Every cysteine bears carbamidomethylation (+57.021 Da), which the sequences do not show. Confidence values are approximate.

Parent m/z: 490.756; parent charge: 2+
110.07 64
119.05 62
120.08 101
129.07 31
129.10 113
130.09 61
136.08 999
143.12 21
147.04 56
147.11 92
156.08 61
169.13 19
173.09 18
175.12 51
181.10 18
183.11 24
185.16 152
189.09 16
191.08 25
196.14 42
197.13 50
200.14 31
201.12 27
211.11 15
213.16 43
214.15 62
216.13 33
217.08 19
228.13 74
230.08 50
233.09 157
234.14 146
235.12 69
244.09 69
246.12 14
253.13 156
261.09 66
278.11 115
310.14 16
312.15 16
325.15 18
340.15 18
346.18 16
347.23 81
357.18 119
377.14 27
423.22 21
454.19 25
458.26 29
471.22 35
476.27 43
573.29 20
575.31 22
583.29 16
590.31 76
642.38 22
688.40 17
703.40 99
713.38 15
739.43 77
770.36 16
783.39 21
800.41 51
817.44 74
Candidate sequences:
- YNLNELSK - 0.99
Chemical formula: C43H69N11O15
Calculated mass: 979.4975 Da
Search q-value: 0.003
Observed mass: 979.497 Da
Marked peaks:
mz,ion
147.11,y1
234.14,y2
347.23,y3
476.27,y4
590.31,y5
703.40,y6
817.44,y7
278.11,b2
129.10,y1-H2O
130.09,y1-NH3
216.13,y2-H2O
458.26,y4-H2O
573.29,y5-NH3
800.41,y7-NH3
261.09,b2-NH3
183.11,int(LS-H2O)
200.14,int(NL-CO)
201.12,int(LS)
228.13,int(NL)
244.09,int(NE)
357.18,int(LNE)
471.22,int(NLNE)
136.08,Y immonium

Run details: Species in the dataset: Spodoptera frugiperda and Trichoplusia ni. Conditions of this sample: strain: Sf21; material: cells; extract: tryptic peptides, high pH reversed-phase prefractionated; method: MaxQuant Andromeda peak list, HCD FTMS. Protein digestion was performed with trypsin. Peaks come from MaxQuant's processed lists, in which most multiply charged fragments are given as 1+.